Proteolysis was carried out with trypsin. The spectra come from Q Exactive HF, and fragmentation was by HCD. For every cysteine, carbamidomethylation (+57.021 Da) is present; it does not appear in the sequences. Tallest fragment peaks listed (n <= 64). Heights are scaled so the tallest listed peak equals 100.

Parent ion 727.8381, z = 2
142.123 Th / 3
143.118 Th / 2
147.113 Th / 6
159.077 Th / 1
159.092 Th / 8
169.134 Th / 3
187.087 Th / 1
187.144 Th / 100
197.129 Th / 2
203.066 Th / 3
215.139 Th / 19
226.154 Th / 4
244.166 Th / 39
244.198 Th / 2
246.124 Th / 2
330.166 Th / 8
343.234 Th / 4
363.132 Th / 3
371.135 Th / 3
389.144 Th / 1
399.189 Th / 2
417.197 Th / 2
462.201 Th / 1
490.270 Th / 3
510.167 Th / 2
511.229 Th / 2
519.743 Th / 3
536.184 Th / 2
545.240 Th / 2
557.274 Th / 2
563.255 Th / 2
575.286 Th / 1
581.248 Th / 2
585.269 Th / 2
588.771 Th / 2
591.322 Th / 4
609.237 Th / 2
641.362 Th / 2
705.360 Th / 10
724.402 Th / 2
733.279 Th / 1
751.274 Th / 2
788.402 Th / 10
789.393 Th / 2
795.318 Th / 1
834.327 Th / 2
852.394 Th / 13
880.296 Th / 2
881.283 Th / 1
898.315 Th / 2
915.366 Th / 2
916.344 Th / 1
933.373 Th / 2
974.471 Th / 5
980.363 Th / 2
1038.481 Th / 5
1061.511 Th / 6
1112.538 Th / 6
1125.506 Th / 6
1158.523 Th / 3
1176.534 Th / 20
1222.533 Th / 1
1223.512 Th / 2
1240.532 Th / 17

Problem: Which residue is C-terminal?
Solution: That is lysine (K).

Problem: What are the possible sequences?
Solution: TIDSWM[Oxidation]NTM[Oxidation]VPK
P(correct): 0.99

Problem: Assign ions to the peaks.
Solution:
y1	147.113
y2	244.166
y3	343.234
y4	490.270
y5	591.322
y6	705.360
y7	852.394
y8	1038.481
y8++	519.743
y9	1125.506
y9++	563.255
y10	1240.532
b2	215.139
b3	330.166
b4	417.197
y2-H2O	226.154
y6-CH4SO	641.362
y7-CH4SO	788.402
y8-CH4SO	974.471
y8-NH3++	511.229
y9-CH4SO	1061.511
y10-CH4SO	1176.534
y10-H2O	1222.533
y10-NH3	1223.512
b2-H2O	197.129
b4-H2O	399.189
b5-H2O	585.269
a2	187.144
internal DS	203.066
internal M[Oxidation]NT	363.132
internal DSW-H2O	371.135
internal DSW	389.144
internal NTM[Oxidation]V	462.201
internal M[Oxidation]NTM[Oxidation]	510.167
internal DSWM[Oxidation]	536.184
W immonium	159.092

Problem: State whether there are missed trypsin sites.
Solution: Missed sites: 0.

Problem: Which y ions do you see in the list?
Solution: y1, y2, y3, y4, y5, y6, y7, y8, y9 and y10.

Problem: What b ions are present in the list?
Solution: b2, b3 and b4.

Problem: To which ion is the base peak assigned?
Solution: For m/z 187.144, the assignment is a2: the first 2 residues (TI), charge 1+, minus CO.